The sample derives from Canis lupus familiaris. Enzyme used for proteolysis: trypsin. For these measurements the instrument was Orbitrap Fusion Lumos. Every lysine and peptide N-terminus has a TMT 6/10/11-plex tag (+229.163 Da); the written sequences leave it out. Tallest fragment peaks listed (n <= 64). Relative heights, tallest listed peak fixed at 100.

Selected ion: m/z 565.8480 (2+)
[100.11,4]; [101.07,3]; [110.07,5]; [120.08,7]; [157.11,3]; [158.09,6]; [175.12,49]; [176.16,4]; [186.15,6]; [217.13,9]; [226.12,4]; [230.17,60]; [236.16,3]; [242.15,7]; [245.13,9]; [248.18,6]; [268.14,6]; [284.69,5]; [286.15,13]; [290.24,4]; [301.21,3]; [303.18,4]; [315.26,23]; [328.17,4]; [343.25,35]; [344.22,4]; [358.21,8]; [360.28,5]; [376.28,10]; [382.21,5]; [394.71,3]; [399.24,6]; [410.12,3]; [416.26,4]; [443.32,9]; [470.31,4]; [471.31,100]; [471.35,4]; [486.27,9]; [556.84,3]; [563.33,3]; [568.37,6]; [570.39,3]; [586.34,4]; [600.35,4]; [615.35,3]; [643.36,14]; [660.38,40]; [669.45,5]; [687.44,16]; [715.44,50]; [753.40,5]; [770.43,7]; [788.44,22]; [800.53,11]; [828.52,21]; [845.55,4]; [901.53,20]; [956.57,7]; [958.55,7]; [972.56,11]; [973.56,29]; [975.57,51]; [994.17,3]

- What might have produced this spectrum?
  LQPFLQR
P(correct): 99%
Lower-ranked matches: none

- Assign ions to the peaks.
  y1 at 175.12, y2 at 303.18, y3 at 416.26, y4 at 563.33, y5 at 660.38, y6 at 788.44, b1 at 343.25, b2 at 471.31, b3 at 568.37, b4 at 715.44, b5 at 828.52, b6 at 956.57, y1-H2O at 157.11, y1-NH3 at 158.09, y2-NH3 at 286.15, y3-NH3 at 399.24, y5-NH3 at 643.36, a1 at 315.26, a2 at 443.32, a4 at 687.44, a5 at 800.53, parent-H2O 2+ at 556.84, PF-CO internal at 217.13, QP internal at 226.12, LQ internal at 242.15, PF internal at 245.13, PFL internal at 358.21, QPFL internal at 486.27, immonium Q at 101.07, immonium F at 120.08, cleaved tag at 230.17

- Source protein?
  Large proline-rich protein BAG6 (BAG6, A0A8C0MI66), residues 287 to 293.

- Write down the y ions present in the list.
  y1, y2, y3, y4, y5 and y6.

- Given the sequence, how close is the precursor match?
  +0.3 ppm, based on a calculated m/z of 565.8478.

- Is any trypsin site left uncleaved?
  None were missed.